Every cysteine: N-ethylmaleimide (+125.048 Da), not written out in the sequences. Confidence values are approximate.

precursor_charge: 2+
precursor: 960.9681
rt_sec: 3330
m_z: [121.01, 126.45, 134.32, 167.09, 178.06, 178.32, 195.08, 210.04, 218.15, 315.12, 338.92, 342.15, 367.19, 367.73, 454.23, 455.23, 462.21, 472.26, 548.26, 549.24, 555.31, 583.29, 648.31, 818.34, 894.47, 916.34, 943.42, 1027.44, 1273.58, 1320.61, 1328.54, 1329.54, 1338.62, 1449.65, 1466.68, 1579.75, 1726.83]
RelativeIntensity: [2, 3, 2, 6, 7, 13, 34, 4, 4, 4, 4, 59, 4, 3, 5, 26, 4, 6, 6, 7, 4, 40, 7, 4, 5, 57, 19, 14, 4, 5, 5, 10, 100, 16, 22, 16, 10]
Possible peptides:
#1 GHFIQPTIYTDVSEDAK | 99%
Modified residues: none | Bond coverage: 9 of 16
Marked peaks: 167.09 a2; 195.08 b2; 218.15 y2; 342.15 b3; 455.23 b4; 462.21 y4; 549.24 y5; 583.29 b5; 648.31 y6; 894.47 b8; 1027.44 y9; 1320.61 y12-H2O; 1338.62 y12; 1449.65 y13-NH3; 1466.68 y13; 1579.75 y14; 1726.83 y15

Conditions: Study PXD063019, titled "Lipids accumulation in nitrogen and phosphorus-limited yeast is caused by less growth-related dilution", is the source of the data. The study's record names Yarrowia lipolytica and Rhodotorula toruloides. Sample conditions: strain: IFO0880; material: cells; method: label-free data-dependent acquisition, Orbitrap Fusion Lumos. The peptides result from digestion with trypsin. The data were collected using HCD fragmentation.